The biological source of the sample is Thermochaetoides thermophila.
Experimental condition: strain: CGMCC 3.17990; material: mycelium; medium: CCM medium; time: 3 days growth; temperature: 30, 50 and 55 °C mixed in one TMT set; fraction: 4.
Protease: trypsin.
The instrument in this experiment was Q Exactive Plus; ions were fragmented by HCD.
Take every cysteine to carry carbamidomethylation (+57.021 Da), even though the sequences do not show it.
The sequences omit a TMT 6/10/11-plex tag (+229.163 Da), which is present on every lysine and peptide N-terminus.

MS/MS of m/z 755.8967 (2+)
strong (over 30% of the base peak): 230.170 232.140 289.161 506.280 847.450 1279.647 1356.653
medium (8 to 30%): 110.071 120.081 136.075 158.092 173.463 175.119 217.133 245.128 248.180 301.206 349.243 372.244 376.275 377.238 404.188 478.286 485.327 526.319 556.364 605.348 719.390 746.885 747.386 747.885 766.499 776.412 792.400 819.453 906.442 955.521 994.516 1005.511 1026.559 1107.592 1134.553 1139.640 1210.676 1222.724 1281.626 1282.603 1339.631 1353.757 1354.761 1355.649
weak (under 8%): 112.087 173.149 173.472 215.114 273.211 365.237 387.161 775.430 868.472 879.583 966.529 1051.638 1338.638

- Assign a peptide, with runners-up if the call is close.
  {"FEVNGAFLGDGR": "confident, 99%"}

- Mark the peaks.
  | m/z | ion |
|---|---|
| 112.087 | immonium R-NH3 |
| 120.081 | immonium F |
| 158.092 | y1-NH3 |
| 175.119 | y1 |
| 215.114 | y2-NH3 |
| 230.170 | intact tag |
| 232.140 | y2 |
| 349.243 | a1 |
| 377.238 | b1 |
| 387.161 | y4-NH3 |
| 404.188 | y4 |
| 478.286 | a2 |
| 506.280 | b2 |
| 605.348 | b3 |
| 719.390 | b4 |
| 746.885 | precursor-H2O++ |
| 747.386 | precursor-NH3++ |
| 747.885 | precursor-NH3++ iso1 |
| 776.412 | b5 |
| 792.400 | y8 |
| 819.453 | a6 |
| 847.450 | b6 |
| 906.442 | y9 |
| 994.516 | b7 |
| 1005.511 | y10 |
| 1107.592 | b8 |
| 1134.553 | y11 |
| 1279.647 | b10 |

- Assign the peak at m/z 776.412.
  m/z 776.412 = b5; the first 5 residues (FEVNG), charge 1+.